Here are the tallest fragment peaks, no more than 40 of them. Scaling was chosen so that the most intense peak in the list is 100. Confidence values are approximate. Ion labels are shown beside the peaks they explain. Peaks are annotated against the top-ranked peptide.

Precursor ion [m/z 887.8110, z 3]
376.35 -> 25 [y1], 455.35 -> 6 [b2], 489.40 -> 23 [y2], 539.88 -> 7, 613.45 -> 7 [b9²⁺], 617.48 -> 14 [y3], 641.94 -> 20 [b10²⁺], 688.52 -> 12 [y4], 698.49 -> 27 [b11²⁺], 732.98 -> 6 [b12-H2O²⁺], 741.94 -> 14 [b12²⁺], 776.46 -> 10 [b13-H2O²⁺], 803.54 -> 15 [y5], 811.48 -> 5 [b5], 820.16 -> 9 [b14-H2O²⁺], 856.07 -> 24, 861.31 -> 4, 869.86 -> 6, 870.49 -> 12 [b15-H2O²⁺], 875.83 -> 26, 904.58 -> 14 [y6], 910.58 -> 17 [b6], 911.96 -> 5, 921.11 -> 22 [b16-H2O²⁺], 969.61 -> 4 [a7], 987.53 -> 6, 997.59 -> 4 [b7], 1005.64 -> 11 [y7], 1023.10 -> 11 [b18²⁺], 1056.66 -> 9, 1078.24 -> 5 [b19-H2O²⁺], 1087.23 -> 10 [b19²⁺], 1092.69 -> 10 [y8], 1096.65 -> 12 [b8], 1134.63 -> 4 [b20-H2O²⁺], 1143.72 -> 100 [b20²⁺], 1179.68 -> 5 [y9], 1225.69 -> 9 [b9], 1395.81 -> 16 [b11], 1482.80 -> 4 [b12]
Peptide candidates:
* [+229.1629]-PQPC[+57.0215]VVSVEGLSSSTTDAQLK[+229.1629], probability 0.99
Formula: C108[13C]8H195N27[15N]2O39S; Mass error: +0.6 ppm; Matched intensity: 84%; From protein: RNA-binding protein 33 (RBM33, Q96EV2); Residues: 1095-1115; Species: Homo sapiens; Order taken from the database: P1-Q2, P3-V5

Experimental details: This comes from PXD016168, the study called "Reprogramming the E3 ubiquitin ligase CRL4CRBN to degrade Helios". Origin (species): Homo sapiens. Conditions of this sample: run type: fraction series; strain: Jurkat; material: cells; health: T-cell acute lymphoblastic leukemia cell line; time: 4 hours; tmt channels: vehicle (DMSO) x3, ALV1 1 µM, ALV2 1 µM; fraction: 10. The protease used was trypsin. Acquired on Orbitrap Fusion Lumos with CID. The fragment scans are low resolution (about ±0.5 m/z).